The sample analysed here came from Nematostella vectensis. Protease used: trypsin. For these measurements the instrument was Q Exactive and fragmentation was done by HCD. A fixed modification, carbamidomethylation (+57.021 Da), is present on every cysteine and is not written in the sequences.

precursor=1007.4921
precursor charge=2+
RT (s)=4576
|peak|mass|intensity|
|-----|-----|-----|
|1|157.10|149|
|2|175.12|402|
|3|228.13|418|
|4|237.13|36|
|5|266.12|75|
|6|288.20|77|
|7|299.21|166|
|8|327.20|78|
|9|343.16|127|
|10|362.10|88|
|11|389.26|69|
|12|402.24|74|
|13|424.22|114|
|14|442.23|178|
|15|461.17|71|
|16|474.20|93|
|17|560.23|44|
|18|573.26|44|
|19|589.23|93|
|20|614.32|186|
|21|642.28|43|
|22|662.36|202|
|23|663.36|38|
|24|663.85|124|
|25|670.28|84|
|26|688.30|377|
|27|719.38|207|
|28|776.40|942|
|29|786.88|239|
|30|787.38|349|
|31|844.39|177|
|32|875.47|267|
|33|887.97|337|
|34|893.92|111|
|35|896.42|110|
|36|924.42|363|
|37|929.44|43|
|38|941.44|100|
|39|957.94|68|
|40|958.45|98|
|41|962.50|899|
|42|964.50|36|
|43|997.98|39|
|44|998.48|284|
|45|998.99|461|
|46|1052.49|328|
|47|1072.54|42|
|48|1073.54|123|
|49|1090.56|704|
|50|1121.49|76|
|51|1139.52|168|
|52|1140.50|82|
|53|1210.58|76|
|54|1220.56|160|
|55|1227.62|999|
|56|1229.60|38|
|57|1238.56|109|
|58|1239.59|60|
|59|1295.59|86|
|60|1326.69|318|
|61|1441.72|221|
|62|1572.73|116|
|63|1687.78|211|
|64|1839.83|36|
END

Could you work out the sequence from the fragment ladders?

The neutral mass of the precursor (m/z 1007.4921, 2+) is 2012.970 Da.

y series, read from the C-terminus, starting from water plus a proton (19.018):
y1 175.12: +156.10 = R
y2 288.20: +113.08 = L/I
y3 402.24: +114.04 = N
y5 662.36: +260.12 = a gap that could be L/I + M(+15.99), or P + Y
y6 719.38: +57.02 = G
y7 776.40: +57.02 = G
y8 875.47: +99.07 = V
y9 962.50: +87.03 = S
y10 1090.56: +128.06 = Q
y11 1227.62: +137.06 = H
y12 1326.69: +99.07 = V
y13 1441.72: +115.03 = D
y15 1687.78: +246.06 = a gap that could be D + M
Gap between the last y ion and the whole peptide (MH+): 326.20 = a gap, not read here

b series, N-terminal residue first, counted from a proton (1.007):
b ion 157.10: +156.09 = a gap that could be R, or G + V
b ion 228.13: +71.03 = A
b ion 327.20: +99.07 = V
b ion 442.23: +115.03 = D
b ion 573.26: +131.03 = M
b ion 688.30: +115.04 = D
b ion 787.38: +99.08 = V
b ion 924.42: +137.04 = H
b ion 1052.49: +128.07 = Q
b ion 1139.52: +87.03 = S
b ion 1295.59: +156.07 = a gap that could be G + V

From these steps alone: <gap 156.09>AVDMDVHQSVGG<gap 260.12>NLR. Mass does not tell L from I, so L stands for either.

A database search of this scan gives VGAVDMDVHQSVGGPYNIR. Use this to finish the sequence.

The gap of 156.09 is VG, calculated 156.090.
The gap of 260.12 is PY, calculated 260.116.
Its calculated mass is 2012.974 Da, and the precursor gives 2012.970.

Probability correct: 0.99
Ions assigned:
y1 175.12
y2 288.20
y3 402.24
y5 662.36
y6 719.38
y7 776.40
y8 875.47
y9 962.50
y10 1090.56
y11 1227.62
y11++ 614.32
y12 1326.69
y12++ 663.85
y13 1441.72
y14 1572.73
y14++ 786.88
y15 1687.78
y15++ 844.39
y16++ 893.92
y17++ 929.44
b2 157.10
b3 228.13
b4 327.20
b5 442.23
b6 573.26
b7 688.30
b8 787.38
b9 924.42
b10 1052.49
b11 1139.52
b12 1238.56
b13 1295.59
y10-H2O 1072.54
y10-NH3 1073.54
y11-NH3 1210.58
b5-H2O 424.22
b7-H2O 670.28
b11-H2O 1121.49
b12-H2O 1220.56
a4 299.21
parent-H2O++ 998.48
parent-NH3++ 998.99
int. VH 237.13
int. HQ 266.12
int. GAVD 343.16
int. DMD 362.10
int. VDMD 461.17